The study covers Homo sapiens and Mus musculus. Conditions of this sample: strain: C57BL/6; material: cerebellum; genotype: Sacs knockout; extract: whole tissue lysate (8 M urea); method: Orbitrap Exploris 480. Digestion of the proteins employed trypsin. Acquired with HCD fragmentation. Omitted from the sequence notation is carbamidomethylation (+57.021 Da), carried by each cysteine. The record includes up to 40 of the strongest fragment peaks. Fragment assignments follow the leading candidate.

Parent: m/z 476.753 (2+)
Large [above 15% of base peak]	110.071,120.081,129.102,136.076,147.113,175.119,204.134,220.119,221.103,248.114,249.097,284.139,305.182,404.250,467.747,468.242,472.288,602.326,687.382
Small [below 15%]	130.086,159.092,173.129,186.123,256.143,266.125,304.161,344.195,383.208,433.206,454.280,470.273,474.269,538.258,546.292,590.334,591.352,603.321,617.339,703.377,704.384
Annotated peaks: y1 = 147.11 | y2 = 204.13 | y3 = 305.18 | y4 = 404.25 | y5 = 590.33 | y6 = 687.38 | y6++ = 344.20 | b2 = 266.13 | y1-H2O = 129.10 | y1-NH3 = 130.09 | y2-H2O = 186.12 | b2-H2O = 248.11 | b2-NH3 = 249.10 | precursor-H2O++ = 467.75 | precursor-NH3++ = 468.24 | internal-PW-CO = 256.14 | internal-PW = 284.14 | internal-PWV = 383.21 | immonium H = 110.07 | immonium W = 159.09
Peptide: QHPWVTGK 99%
Mods: none | Elemental formula: C44H65N13O11 | Matched intensity: 58% | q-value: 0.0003 | Precursor neutral mass: 951.491 Da | Residues whose order the peaks leave open: Q1-H2